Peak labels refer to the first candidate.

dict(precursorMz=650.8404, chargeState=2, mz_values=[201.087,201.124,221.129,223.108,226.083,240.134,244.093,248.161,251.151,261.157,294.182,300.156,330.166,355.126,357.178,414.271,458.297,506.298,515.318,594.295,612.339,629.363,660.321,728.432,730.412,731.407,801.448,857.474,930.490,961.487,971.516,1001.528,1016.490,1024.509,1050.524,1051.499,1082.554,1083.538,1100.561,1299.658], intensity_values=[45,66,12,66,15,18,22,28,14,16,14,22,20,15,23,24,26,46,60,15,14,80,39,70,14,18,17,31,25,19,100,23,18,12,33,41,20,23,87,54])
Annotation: y(9) = 971.52, y(10) = 1100.56, y(6) = 629.36, y(7) = 728.43, b(2) = 201.12, y(5) = 515.32, y(8) = 857.47, y(2) = 248.16, y(4) = 458.30, internal LEN = 357.18, y(10)-NH3 = 1083.54, internal EN = 244.09, b(3) = 330.17, y(10)-H2O = 1082.55, internal EN-H2O = 226.08, y(6)-NH3 = 612.34
Top candidate: SLENEVNGPLTK
Assignment confidence: almost certain
Formula: C55H93N15O21; Calculated mass: 1299.6670 Da; Precursor error: -0.6 ppm; Share of listed intensity explained: 52%; Bonds covered: 8 of 11; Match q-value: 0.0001; Taxon: Saccharomyces cerevisiae; Stretches of unproven order: S1-L2, P9-L10, T11-K12

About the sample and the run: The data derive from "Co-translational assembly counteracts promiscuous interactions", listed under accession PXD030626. The sample was sourced from Saccharomyces cerevisiae. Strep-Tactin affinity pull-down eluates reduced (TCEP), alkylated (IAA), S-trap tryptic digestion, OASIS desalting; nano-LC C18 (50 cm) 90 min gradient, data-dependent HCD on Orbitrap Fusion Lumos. Recorded for this sample: material: affinity pull-down eluate. For digestion, trypsin was used. Mass spectrometer used: Orbitrap Fusion Lumos. Processing: isotope clusters collapsed and converted to charge 1; other peaks left as measured.